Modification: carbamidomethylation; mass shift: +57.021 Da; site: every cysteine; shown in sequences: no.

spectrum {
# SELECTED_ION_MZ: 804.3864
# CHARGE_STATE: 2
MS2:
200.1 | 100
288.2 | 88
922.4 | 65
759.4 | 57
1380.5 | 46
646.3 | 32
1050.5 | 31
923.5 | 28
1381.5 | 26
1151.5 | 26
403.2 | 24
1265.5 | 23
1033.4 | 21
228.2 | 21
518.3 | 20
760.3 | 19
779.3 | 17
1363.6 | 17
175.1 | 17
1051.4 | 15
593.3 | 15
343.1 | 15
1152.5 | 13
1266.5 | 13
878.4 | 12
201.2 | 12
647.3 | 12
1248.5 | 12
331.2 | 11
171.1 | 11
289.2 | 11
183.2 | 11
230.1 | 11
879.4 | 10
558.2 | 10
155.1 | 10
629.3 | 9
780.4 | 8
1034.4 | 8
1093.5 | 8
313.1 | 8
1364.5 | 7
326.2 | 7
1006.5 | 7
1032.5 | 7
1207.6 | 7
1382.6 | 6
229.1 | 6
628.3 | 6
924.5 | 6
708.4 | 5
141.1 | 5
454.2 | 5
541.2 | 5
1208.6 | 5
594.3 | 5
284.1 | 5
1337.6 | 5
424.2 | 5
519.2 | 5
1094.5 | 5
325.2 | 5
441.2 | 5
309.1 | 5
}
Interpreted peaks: 175.1: y1+; 288.2: y2+; 403.2: y3+; 518.3: y4+; 646.3: y5+; 759.4: y6+; 922.4: y7+; 1050.5: y8+; 1151.5: y9+; 1265.5: y10+; 1380.5: y11+; 228.2: b2+; 343.1: b3+; 558.2: b5+; 628.3: y5-H2O+; 629.3: y5-NH3+; 1032.5: y8-H2O+; 1033.4: y8-NH3+; 1248.5: y10-NH3+; 1363.6: y11-NH3+; 325.2: b3-H2O+; 326.2: b3-NH3+; 541.2: b5-NH3+; 200.1: a2+; 519.2: y4+ 13C; 647.3: y5+ 13C; 760.3: y6+ 13C; 923.5: y7+ 13C; 1034.4: y8-NH3+ 13C; 1051.4: y8+ 13C; 1152.5: y9+ 13C; 1266.5: y10+ 13C; 1364.5: y11-NH3+ 13C; 1381.5: y11+ 13C
Interpretation: NIDNTQYLQDDLR
Estimated confidence: near certain, 99%
Chemical formula: C67H106N20O26 | Precursor error: -0.3 ppm | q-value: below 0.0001 | Protein match: Protein Thf1 (thf1, Q116P5) | Position in protein: 119-131 | Taxon: Trichodesmium erythraeum | Observed mass: 1606.758 Da

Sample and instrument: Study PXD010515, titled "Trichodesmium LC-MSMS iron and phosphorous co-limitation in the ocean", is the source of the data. Species sampled: Trichodesmium erythraeum IMS101. Cleaved with trypsin. Instrument used: Orbitrap Fusion. Low-resolution MS/MS; allow 0.5 m/z on fragment masses.